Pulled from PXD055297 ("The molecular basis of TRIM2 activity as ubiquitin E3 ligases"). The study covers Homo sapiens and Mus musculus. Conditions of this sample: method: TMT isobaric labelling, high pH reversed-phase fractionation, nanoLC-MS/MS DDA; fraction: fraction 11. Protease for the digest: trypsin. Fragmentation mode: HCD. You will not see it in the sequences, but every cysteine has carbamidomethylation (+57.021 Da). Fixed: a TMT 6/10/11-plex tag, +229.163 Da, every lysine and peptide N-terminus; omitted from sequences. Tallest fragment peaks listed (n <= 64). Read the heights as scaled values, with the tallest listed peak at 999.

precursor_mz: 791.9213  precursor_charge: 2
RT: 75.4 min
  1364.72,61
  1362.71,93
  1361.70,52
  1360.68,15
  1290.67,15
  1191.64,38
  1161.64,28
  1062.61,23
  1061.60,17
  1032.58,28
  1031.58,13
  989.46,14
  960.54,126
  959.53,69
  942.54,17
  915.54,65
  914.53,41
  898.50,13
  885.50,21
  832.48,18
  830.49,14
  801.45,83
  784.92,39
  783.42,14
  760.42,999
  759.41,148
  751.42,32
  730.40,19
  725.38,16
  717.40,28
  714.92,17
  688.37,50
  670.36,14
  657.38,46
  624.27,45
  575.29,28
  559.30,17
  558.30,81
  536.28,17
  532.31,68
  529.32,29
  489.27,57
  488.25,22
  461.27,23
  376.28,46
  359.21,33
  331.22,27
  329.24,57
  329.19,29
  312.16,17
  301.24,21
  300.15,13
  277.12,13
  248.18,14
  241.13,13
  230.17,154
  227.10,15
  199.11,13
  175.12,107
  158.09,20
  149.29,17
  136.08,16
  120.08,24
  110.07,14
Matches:
- EESLLLFEAM(+15.99)R (0.90)
Mods: oxidation on M10 | Formula: C67[13C]4H116N15[15N]O22S | Explained intensity: 20% | Bond coverage: 8 of 10 | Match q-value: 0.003
Labelled peaks: immonium F (120.08); y1-NH3 (158.09); y1 (175.12); intact tag (230.17); y3-CH4SO (329.19); a1 (331.22); b1 (359.21); b2 (488.25); b3 (575.29); b4-H2O (670.36); b4 (688.37); b5 (801.45); b6 (914.53); y9-CH4SO (1031.58); b7 (1061.60)